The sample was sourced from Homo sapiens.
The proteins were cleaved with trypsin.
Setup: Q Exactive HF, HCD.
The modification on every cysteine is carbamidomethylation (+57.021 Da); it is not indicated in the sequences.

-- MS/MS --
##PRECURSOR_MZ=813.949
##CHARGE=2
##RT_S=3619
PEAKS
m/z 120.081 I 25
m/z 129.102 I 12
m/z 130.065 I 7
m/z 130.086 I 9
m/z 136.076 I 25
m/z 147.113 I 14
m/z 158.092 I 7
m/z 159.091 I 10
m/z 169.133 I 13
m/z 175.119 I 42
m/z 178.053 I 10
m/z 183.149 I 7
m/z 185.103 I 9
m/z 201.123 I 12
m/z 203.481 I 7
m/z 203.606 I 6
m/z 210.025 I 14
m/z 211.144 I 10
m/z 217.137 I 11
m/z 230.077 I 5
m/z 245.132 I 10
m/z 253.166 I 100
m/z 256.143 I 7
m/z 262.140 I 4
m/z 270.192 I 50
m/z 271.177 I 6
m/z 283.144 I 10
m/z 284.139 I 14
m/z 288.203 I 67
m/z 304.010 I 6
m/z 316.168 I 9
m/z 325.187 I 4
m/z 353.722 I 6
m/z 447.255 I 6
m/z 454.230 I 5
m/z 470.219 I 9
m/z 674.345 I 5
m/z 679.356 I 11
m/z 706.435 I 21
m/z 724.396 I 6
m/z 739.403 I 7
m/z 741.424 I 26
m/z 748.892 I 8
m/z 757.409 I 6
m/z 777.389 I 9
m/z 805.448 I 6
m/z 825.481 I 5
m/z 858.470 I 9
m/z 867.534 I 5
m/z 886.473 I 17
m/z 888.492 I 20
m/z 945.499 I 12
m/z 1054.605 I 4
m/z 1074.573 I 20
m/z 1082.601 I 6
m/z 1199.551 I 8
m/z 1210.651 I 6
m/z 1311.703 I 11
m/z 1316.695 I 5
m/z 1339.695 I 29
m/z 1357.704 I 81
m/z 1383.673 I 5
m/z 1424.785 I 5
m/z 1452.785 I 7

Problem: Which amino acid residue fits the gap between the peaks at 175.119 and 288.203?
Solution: Here the gap is 113.084, a match for leucine or isoleucine (L/I) with its residue mass of 113.084.

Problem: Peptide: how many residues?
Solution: The peptide has 12 residues.

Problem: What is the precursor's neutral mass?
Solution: Neutral mass: 1625.883 Da; formula: (m/z − 1.00728) × 2.

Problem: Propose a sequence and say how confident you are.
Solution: IRPWWFPVQELR
Probability: 0.99
Alternative assignments: -

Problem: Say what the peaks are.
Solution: b2-NH3 (253.166), y10 (1357.704), y2 (288.203), b2 (270.192), y1 (175.119), b10 (1339.695), y6 (741.424), imm(F) (120.081), y8 (1074.573), y7 (888.492), b6 (886.473), internal-PW (284.139), y10++ (679.356), a10 (1311.703), imm(W) (159.091), internal-PWW (470.219), y11-NH3++ (748.892), y1-NH3 (158.092), internal-PW-CO (256.143), b11 (1452.785), b5 (739.403), y11++ (757.409), b8 (1082.601), y2-NH3 (271.177), b9 (1210.651), y6-NH3 (724.396), a11 (1424.785), internal-PVQE (454.230), a8 (1054.605), internal-PVQ (325.187)

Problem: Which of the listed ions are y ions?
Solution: y1, y2, y6, y7, y8, y10 and y11.

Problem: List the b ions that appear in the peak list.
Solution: b2, b5, b6, b8, b9, b10 and b11.